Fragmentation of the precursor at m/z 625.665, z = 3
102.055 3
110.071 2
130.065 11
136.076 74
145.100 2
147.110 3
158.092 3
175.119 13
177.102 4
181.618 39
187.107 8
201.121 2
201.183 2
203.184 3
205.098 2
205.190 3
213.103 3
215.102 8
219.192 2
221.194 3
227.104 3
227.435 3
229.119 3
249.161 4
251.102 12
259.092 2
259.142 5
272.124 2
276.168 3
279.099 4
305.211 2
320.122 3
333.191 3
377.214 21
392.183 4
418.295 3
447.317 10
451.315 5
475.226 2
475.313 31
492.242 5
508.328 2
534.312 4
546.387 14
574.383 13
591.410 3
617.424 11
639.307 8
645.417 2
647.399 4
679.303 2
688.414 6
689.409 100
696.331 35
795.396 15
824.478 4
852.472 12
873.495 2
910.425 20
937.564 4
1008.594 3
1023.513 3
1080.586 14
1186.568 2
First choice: no reliable match

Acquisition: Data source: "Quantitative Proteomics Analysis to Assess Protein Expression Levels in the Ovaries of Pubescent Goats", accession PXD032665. Sample source (organism): Capra hircus. Recorded for this sample: strain: Anhui white goat; material: ovary; itraq mix: prepubertal and pubertal ovaries. For digestion, trypsin was used. Which instrument? Q Exactive HF.